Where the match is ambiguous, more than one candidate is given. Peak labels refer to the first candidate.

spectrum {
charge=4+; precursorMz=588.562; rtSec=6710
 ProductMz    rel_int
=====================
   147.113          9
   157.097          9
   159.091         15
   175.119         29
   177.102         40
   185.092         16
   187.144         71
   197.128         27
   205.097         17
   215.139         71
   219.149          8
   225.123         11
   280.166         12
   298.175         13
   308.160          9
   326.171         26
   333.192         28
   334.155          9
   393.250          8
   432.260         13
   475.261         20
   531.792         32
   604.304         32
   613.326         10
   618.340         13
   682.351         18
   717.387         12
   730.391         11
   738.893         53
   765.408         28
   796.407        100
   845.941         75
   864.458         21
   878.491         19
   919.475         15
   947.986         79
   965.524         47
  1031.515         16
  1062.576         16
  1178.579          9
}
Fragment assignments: 175.119 = y1 +R, 475.261 = y3 +K(cam)D, 159.091 = y3(3+), 604.304 = y4 +E, 717.387 = y5 +I, 864.458 = y6 +F, 682.351 = y10(2+), 738.893 = y11(2+) +L, 796.407 = y12(2+) +D, 845.941 = y13(2+) +V, 919.475 = y14(2+) +F, 947.986 = y15(2+) +G, 225.123 = b2-H2O, 326.171 = b3-H2O, 215.139 = a2, 177.102 = internal GF-CO, 205.097 = internal GF
Candidate: EITLGFVDLLRDDFIEK(cam)DR
Match confidence: 0.70
Other candidates: something else (0.30)
Measured neutral mass: 2350.219 Da

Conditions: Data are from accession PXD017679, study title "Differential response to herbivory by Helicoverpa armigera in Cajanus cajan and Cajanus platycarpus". Material from Cajanus cajan was analysed. Recorded for this sample: material: leaf. Protein cleavage by trypsin. The mass spectrometer used for acquisition was Q Exactive HF.